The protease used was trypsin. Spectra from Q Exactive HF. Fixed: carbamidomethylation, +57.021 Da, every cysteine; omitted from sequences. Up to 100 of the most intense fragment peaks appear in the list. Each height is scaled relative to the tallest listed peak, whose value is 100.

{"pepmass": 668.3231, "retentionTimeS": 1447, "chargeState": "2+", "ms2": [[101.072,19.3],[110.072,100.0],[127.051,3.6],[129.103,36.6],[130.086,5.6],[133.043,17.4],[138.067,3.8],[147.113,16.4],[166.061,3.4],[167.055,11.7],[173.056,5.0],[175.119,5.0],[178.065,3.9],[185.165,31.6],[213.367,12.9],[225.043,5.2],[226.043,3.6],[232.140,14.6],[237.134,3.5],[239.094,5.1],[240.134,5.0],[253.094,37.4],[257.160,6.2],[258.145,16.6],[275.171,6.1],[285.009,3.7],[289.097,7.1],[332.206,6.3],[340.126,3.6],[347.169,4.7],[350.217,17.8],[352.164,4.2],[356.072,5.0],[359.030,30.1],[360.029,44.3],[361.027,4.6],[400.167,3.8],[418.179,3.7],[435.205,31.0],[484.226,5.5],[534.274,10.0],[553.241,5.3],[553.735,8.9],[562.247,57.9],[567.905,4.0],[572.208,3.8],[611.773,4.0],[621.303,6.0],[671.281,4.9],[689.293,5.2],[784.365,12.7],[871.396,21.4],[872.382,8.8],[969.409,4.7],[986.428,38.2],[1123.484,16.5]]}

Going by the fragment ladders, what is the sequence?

The neutral mass calculated from the precursor m/z 668.3231 and charge 2+ is 1334.632 Da.

The y series goes from the C-terminus, and its starting value is water plus a proton (19.018):
y1 147.113: +128.095 = K
y2 275.171: +128.058 = Q
y3 435.205: +160.034 = C(+57.02)
y4 534.274: +99.069 = V
y5 621.303: +87.029 = S
y6 784.365: +163.062 = Y
y7 871.396: +87.031 = S
y8 986.428: +115.032 = D
y9 1123.484: +137.056 = H
Last y ion to whole peptide (MH+): 212.15 = tentatively L/I + V, order unknown

The steps fix <gap 212.15>HDSYSVCQK, where a mass stands for residues that they leave open.

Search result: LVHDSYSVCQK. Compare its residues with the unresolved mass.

The gap of 212.15 is LV, calculated 212.152.
Total: 1334.629 Da calculated, 1334.632 Da from the precursor.

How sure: high
Peaks accounted for: 101.07 -> imm(Q); 110.07 -> imm(H); 129.10 -> y1-H2O; 130.09 -> y1-NH3; 133.04 -> imm(C(cam)); 147.11 -> y1; 185.17 -> a2; 237.13 -> int VH; 253.09 -> int HD; 257.16 -> y2-H2O; 258.15 -> y2-NH3; 275.17 -> y2; 289.10 -> int CQ; 332.21 -> b3-H2O; 340.13 -> int HDS; 350.22 -> b3; 352.16 -> int VHD; 418.18 -> y3-NH3; 435.21 -> y3; 534.27 -> y4; 553.24 -> y9-H2O++; 553.74 -> y9-NH3++; 562.25 -> y9++; 611.77 -> y10++; 621.30 -> y5; 784.37 -> y6; 871.40 -> y7; 969.41 -> y8-NH3; 986.43 -> y8; 1123.48 -> y9